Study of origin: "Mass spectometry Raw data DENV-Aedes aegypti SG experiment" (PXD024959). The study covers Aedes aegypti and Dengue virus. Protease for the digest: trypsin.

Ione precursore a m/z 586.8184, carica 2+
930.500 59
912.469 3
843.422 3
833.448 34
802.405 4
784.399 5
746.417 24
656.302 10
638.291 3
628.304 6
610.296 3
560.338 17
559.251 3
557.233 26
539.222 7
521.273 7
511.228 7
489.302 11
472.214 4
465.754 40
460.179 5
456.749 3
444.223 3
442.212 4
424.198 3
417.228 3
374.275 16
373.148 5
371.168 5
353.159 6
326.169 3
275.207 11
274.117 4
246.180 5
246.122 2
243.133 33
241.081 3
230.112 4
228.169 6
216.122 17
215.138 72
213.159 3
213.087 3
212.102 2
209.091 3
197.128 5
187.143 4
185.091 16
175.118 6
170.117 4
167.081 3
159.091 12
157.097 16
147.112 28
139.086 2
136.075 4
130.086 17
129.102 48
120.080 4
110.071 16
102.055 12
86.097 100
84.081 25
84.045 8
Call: IEPSWADVKK
Assignment confidence: tentative
Not ruled out: LEPSWADVKK [tentative]
Mass alone cannot separate the I and L versions.
Labelled peaks (top candidate):
- immonium L/I, 86.097
- a2, 215.138
- y8, 930.500
- y1-H2O, 129.102
- y8(2+), 465.754
- y7, 833.448
- b2, 243.133
- y1, 147.112
- int PSWAD, 557.233
- immonium K-NH3, 84.081
- y6, 746.417
- y5, 560.338
- y1-NH3, 130.086
- y3, 374.275
- int PS, 185.091
- int PS-CO, 157.097
- immonium W, 159.091
- immonium E, 102.055
- y2, 275.207
- y4, 489.302
- int PSWADV, 656.302
- immonium E-H2O, 84.045
- y9-H2O(2+), 521.273
- int VK, 228.169
- int PSW-H2O, 353.159
- int PSW, 371.168
- int WAD, 373.148
- int SWAD, 460.179
- int WADV, 472.214
- int SW, 274.117
- int PS-H2O, 167.081
- y8-H2O(2+), 456.749
- y7(2+), 417.228
- int SW-CO, 246.122